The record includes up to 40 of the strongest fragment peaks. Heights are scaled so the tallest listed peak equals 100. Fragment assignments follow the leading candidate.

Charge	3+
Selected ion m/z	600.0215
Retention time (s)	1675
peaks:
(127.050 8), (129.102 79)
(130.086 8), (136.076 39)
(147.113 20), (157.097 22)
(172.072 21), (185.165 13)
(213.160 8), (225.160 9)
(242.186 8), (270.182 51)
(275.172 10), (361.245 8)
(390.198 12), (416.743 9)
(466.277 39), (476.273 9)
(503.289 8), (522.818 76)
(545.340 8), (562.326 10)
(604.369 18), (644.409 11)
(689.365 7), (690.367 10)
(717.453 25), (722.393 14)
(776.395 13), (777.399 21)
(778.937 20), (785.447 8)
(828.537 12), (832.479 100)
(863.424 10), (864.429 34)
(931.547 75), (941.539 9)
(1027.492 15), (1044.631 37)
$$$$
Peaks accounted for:
| m/z | ion |
|---|---|
| 225.16 | b2-NH3 |
| 242.19 | b2 |
| 545.34 | y4 |
| 562.33 | y15+++ |
| 644.41 | y5 |
| 722.39 | y13++ |
| 778.94 | y14++ |
| 828.54 | y7 |
Proposed sequence: IKLGTDQDVAIVKELR - high, 90%
Modifications: none
Calculated mass: 1797.0360 Da
Matched intensity: 10%
Bond coverage: 6 of 15
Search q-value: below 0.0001
Protein's organism: Cellulophaga lytica
Order taken from the database: G4-V9, A10-I11, K13-R16
Further peaks fit a co-eluting peptide: GVLVDIKDTIK (2+), giving y1 147.11, b2 157.10, b3 270.18, y3 361.25, y4 476.27, y5 604.37, y6 717.45, y7 832.48, y8 931.55, y9 1044.63

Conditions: Organisms in this study: Cellulophaga lytica and Pseudosulfitobacter pseudonitzschiae. Recorded for this sample: material: cells from agar colonies; medium: RMAR agar (1.2% agar). Protein digestion was performed with trypsin. MS/MS on Orbitrap Exploris 480, fragmentation by HCD.